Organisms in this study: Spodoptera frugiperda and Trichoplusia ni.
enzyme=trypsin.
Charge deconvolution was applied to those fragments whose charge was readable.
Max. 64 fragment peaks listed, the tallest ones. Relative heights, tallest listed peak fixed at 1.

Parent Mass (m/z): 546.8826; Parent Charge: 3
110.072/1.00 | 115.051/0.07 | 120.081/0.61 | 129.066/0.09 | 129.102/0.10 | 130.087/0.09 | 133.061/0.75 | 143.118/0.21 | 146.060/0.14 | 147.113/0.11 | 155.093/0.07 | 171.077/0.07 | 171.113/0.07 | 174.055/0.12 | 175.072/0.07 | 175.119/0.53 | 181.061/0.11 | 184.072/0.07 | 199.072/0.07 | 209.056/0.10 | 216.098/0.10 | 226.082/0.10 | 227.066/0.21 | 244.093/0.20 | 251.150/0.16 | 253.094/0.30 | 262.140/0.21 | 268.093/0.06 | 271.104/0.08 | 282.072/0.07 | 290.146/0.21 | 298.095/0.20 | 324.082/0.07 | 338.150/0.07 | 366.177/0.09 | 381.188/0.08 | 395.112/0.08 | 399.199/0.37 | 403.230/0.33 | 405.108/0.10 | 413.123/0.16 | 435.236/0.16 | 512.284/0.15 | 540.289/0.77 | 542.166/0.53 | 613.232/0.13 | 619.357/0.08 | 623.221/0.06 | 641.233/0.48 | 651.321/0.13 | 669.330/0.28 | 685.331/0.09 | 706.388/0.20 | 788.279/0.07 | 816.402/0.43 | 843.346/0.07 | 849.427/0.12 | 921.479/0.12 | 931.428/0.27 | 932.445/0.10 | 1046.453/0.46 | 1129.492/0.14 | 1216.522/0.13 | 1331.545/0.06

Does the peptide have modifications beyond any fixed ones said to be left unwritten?
Yes, the peptide bears oxidation on M5.

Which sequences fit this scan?
1) DQDSM[+15.9949]DDFEHLDR | 0.99

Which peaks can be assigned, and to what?
110.072  immonium H
120.081  immonium F
175.119  y_1
216.098  a_2
226.082  b_2-H2O
227.066  b_2-NH3
244.093  b_2
251.150  int(HL)
290.146  y_2
366.177  int(HLD)
403.230  y_3
540.289  y_4
651.321  y_5-H2O
669.330  y_5
816.402  y_6
931.428  y_7
1046.453  y_8
1129.492  y_9-CH4SO
1216.522  y_10-CH4SO
1331.545  y_11-CH4SO

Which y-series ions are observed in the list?
y1, y2, y3, y4, y5, y6, y7 and y8.

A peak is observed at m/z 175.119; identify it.
m/z: 175.119 | Ion: y_1 | Description: the last residue (R), charge 1+

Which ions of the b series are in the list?
b2.

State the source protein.
Reticulon-like protein (LOC126912679, A0A9R0EAX2, Spodoptera frugiperda), residues 32 to 44; it is shared, with other genes numbering 1.